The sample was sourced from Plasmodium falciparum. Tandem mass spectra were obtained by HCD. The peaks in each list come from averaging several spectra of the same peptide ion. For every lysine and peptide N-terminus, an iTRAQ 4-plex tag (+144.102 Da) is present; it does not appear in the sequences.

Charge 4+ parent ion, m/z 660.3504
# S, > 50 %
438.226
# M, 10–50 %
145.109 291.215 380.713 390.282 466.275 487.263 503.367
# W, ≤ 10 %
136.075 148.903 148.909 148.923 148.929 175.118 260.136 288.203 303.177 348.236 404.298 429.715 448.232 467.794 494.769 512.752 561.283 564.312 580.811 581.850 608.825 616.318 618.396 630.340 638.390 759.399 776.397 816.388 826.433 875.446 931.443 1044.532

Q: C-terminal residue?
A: Arginine, symbol R.

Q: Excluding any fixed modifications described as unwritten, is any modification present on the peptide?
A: No, there is none to report.

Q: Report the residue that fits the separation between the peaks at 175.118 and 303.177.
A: Gap 128.059: glutamine (Q), residue mass 128.059.

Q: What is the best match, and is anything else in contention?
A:
#1 DKNNDIVEYVNDNKIEQR | 0.99

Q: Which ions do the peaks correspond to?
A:
mz,ion
136.08,imm Y
145.11,tag ion
175.12,y1
260.14,b1
303.18,y2
380.71,b4++
429.72,b5-NH3++
438.23,b5++
466.28,y6++
494.77,b6++
580.81,y8++
608.83,b8++
616.32,int(KNND)
630.34,y9++
776.40,y11++
875.45,b5

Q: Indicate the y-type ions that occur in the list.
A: y1, y2, y6, y8, y9 and y11.

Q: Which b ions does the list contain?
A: b1, b4, b5, b6 and b8.

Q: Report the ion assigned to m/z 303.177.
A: It is y2 at m/z 303.177: the last 2 residues (QR), charge 1+.